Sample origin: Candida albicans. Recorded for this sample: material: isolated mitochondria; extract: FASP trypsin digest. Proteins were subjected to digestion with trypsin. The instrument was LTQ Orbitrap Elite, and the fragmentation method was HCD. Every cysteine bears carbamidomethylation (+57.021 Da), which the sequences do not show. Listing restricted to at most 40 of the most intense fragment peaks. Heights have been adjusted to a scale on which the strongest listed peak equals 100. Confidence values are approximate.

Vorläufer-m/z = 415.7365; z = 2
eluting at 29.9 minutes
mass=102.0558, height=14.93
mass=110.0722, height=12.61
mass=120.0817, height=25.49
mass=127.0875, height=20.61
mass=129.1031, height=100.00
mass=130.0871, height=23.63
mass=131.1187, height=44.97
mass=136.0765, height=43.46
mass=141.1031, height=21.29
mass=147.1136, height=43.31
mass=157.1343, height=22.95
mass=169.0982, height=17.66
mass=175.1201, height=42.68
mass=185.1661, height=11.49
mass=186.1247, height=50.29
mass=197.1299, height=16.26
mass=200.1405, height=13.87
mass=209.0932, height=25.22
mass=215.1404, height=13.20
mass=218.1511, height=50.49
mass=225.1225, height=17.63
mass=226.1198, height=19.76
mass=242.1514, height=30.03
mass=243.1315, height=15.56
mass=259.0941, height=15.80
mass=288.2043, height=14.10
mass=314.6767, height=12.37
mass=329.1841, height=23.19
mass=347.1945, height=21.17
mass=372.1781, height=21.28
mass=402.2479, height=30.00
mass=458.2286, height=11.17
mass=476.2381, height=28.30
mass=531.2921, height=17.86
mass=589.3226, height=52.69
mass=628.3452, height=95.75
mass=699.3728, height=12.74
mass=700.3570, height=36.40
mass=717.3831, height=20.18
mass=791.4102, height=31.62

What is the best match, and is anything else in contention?
IQIEEAK
How sure: confident, 99%
Other contenders: none in contention

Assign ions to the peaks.
m/z 147.1136: y1
m/z 218.1511: y2
m/z 347.1945: y3
m/z 476.2381: y4
m/z 589.3226: y5
m/z 717.3831: y6
m/z 242.1514: b2
m/z 129.1031: y1-H2O
m/z 130.0871: y1-NH3
m/z 200.1405: y2-H2O
m/z 329.1841: y3-H2O
m/z 458.2286: y4-H2O
m/z 699.3728: y6-H2O
m/z 700.3570: y6-NH3
m/z 225.1225: b2-NH3
m/z 372.1781: internal IEE
m/z 102.0558: immonium E

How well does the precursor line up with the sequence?
Since the calculated m/z is 415.7345, the error works out to +4.7 ppm.

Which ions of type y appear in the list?
y1, y2, y3, y4, y5 and y6.